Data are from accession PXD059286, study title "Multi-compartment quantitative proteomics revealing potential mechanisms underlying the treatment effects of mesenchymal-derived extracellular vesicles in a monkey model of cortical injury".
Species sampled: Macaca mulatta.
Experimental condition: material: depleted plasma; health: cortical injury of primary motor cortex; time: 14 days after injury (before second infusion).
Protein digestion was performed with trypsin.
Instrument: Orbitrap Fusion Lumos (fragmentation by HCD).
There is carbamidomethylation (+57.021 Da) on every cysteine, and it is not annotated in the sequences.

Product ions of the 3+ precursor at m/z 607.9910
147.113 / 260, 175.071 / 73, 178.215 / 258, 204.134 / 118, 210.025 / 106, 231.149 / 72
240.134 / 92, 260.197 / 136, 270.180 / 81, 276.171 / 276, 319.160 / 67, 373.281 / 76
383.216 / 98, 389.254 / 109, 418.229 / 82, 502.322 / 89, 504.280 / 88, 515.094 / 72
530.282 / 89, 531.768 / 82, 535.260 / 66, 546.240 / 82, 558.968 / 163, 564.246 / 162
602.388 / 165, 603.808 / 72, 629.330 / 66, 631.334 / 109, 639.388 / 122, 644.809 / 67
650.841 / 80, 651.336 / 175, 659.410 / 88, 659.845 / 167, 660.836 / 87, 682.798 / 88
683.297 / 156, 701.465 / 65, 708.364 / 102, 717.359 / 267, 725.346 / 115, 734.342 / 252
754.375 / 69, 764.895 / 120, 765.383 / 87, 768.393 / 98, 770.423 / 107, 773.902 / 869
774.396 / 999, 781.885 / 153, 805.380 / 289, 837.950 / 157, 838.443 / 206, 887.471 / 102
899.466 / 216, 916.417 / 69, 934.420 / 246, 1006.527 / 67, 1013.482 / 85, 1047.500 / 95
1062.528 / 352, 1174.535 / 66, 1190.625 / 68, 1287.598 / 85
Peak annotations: 147.113 -> y1 | 260.197 -> y2 | 373.281 -> y3 | 502.322 -> y4 | 639.388 -> y5 | 770.423 -> y6 | 899.466 -> y7 | 1062.528 -> y8 | 531.768 -> y8(2+) | 1190.625 -> y9 | 659.845 -> y10(2+) | 717.359 -> y11(2+) | 773.902 -> y12(2+) | 837.950 -> y13(2+) | 558.968 -> y13(3+) | 276.171 -> b2 | 389.254 -> b3 | 504.280 -> b4 | 725.346 -> b11(2+) | 781.885 -> b12(2+) | 650.841 -> y10-H2O(2+) | 651.336 -> y10-NH3(2+) | 764.895 -> y12-H2O(2+) | 765.383 -> y12-NH3(2+)
Sequence: FKLDQKYEMHELLK - 99%
Monoisotopic mass: 1820.9495 Da
Precursor error: +0.9 ppm
Intensity explained: 45%
Cleavages seen: 13 of 13
Precursor neutral mass: 1820.951 Da